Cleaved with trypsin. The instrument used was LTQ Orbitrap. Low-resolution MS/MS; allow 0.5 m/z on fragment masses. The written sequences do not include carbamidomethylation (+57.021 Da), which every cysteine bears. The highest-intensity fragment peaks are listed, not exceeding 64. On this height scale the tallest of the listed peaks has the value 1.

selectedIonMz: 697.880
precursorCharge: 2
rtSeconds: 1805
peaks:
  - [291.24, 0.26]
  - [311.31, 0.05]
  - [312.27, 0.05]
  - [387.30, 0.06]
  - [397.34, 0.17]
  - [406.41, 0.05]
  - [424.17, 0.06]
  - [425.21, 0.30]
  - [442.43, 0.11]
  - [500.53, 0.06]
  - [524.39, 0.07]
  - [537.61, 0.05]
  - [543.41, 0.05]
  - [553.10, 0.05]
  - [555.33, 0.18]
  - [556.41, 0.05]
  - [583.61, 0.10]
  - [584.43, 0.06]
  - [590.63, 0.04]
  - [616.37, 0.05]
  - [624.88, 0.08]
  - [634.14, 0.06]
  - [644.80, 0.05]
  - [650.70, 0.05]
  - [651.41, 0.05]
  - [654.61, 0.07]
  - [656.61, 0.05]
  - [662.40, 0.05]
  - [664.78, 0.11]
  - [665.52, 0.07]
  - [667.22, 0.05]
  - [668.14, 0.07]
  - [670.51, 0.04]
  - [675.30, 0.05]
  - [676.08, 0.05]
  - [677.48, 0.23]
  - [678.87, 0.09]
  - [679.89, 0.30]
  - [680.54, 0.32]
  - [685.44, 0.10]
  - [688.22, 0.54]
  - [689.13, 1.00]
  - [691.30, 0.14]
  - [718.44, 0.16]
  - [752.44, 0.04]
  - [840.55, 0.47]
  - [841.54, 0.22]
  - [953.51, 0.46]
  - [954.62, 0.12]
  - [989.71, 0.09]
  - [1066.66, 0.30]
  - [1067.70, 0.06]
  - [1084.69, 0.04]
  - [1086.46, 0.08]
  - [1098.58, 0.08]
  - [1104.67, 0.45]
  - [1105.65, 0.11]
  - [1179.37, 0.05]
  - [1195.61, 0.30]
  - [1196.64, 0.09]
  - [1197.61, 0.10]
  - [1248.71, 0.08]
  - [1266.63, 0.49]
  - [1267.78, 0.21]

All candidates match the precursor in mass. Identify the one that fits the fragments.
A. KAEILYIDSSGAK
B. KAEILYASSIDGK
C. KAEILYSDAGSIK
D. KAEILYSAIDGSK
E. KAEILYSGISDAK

KAEILYSAIDGSK, labeled D. Matched b and y ions stand at 12 for A, 12 for B, 14 for C, 18 for D and 13 for E.

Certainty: 99%
Fragment matches: 291.24 y3; 311.31 b3-H2O; 406.41 y4; 425.21 b4-NH3; 442.43 b4; 555.33 b5; 556.41 b5 isotope; 634.14 y12 2+; 677.48 y7; 689.13 p-H2O 2+; 718.44 b6; 840.55 y8; 841.54 y8 isotope; 953.51 y9; 954.62 y9 isotope; 989.71 b9; 1066.66 y10; 1067.70 y10 isotope; 1086.46 b10-H2O; 1104.67 b10; 1105.65 b10 isotope; 1195.61 y11; 1196.64 y11 isotope; 1248.71 b12; 1266.63 y12; 1267.78 y12 isotope